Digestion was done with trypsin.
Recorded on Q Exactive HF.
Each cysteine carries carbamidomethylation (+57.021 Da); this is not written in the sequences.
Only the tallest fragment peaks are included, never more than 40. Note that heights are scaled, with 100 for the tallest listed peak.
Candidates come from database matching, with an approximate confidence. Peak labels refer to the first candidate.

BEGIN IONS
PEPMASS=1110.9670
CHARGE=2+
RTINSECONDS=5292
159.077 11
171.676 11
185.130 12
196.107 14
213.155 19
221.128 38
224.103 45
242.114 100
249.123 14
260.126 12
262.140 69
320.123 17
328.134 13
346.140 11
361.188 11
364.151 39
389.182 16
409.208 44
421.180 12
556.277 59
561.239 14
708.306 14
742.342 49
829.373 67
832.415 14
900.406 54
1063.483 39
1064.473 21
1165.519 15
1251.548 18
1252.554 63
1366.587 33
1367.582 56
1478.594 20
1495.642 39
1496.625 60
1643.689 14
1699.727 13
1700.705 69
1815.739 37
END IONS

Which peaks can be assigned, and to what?
262.140 → y_2
409.208 → y_3
556.277 → y_4
742.342 → y_6
829.373 → y_7
900.406 → y_8
1063.483 → y_9
1251.548 → y_11
1366.587 → y_12
1495.642 → y_13
1699.727 → y_15
159.077 → b_2
260.126 → b_3
1478.594 → y_13-NH3
242.114 → b_3-H2O
389.182 → b_4-H2O
561.239 → b_6-H2O
708.306 → b_7-H2O
221.128 → int. TF-CO
249.123 → int. TF
320.123 → int. FDG
346.140 → int. TFD-H2O
364.151 → int. TFD

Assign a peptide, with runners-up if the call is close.
GTTFDGFEDSTYASGEFFDK
ID confidence: high, 99%

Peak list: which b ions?
b2 and b3.

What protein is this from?
Ribonucleoside-diphosphate reductase (nrdE, A0AAJ5VEI5, Microbacterium maritypicum), residues 519 to 538 (shared; other genes: 1).